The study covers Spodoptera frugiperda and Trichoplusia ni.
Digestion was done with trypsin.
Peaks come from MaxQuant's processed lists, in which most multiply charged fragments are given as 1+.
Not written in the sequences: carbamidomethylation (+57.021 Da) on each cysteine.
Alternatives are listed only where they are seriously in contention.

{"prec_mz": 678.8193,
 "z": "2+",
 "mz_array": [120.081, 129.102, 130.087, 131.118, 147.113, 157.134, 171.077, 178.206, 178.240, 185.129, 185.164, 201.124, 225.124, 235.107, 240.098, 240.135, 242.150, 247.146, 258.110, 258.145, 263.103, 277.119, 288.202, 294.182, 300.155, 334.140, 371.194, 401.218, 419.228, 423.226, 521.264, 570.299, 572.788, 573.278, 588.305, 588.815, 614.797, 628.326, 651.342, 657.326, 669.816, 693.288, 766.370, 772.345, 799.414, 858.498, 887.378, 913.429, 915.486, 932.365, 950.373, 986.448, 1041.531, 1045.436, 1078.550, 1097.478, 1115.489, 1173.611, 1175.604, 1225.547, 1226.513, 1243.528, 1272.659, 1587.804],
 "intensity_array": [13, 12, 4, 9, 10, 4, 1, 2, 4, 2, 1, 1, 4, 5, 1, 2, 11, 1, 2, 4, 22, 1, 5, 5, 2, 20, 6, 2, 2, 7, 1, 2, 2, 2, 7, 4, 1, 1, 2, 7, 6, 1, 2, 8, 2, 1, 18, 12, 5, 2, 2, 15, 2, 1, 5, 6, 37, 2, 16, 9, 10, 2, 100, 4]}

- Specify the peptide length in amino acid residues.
  Peptide length = 11 residues.

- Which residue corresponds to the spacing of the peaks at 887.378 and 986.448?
  Between the peaks lies a gap of 99.070, matching valine (V), for which the residue mass is 99.068.

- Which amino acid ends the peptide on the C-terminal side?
  Residue: lysine (K).

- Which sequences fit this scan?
    IQEVDDSFFEK [0.99]

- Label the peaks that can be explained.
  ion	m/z
imm(F)	120.081
y1-H2O	129.102
y1-NH3	130.087
y1	147.113
b2-NH3	225.124
b2	242.150
y2-H2O	258.145
b3	371.194
y3	423.226
y4	570.299
y5	657.326
precursor-H2O²⁺	669.816
y6	772.345
y7	887.378
y8	986.448
y9-H2O	1097.478
y9	1115.489
y10-H2O	1225.547
y10-NH3	1226.513

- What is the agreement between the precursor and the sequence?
  Error -0.3 ppm vs. calculated m/z 678.8195.

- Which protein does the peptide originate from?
  Protein unc-13 homolog 4B isoform X1 (LOC118276078, A0A9R0DEE7, Spodoptera frugiperda), residues 301 to 311 (not unique: other genes encoding it, 2).

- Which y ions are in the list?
  y1, y3, y4, y5, y6, y7, y8 and y9.